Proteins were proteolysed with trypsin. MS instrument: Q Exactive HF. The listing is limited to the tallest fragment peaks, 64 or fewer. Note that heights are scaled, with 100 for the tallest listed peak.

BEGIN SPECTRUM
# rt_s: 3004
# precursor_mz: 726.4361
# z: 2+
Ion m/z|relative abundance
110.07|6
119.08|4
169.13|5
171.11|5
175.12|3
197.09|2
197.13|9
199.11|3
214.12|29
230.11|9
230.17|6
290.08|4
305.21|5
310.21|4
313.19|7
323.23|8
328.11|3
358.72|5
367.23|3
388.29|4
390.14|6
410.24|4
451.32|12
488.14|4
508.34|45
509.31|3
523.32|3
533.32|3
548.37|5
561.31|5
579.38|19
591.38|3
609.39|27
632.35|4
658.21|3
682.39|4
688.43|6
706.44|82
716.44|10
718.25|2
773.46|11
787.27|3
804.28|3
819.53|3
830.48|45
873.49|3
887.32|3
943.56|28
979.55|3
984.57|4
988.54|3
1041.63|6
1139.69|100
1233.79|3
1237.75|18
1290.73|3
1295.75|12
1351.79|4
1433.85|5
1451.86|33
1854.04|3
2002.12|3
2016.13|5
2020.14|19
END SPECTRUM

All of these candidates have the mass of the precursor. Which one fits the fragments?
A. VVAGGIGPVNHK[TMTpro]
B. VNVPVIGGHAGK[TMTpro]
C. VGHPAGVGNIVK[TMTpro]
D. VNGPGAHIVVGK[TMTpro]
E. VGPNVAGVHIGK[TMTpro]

The answer is B. Match counts for b and y ions: 1 for A, 13 for B, 2 for C, 4 for D and 3 for E.

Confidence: confident
Peak labels: 451.32 [y1 +K[TMTpro]] | 508.34 [y2 +G] | 579.38 [y3 +A] | 716.44 [y4 +H] | 773.46 [y5 +G] | 830.48 [y6 +G] | 943.56 [y7 +I] | 1139.69 [y9 +PV] | 214.12 [b2 +VN] | 313.19 [b3 +V] | 410.24 [b4 +P] | 509.31 [b5 +V] | 873.49 [b9] | 197.09 [b2-17] | 1451.86 [prec] | 169.13 [int(VP-28)] | 171.11 [int(IG)] | 197.13 [int(VP)] | 310.21 [int(PVI)] | 367.23 [int(PVIG)] | 561.31 [int(PVIGGH)] | 110.07 [immonium H] | 305.21 [whole tag]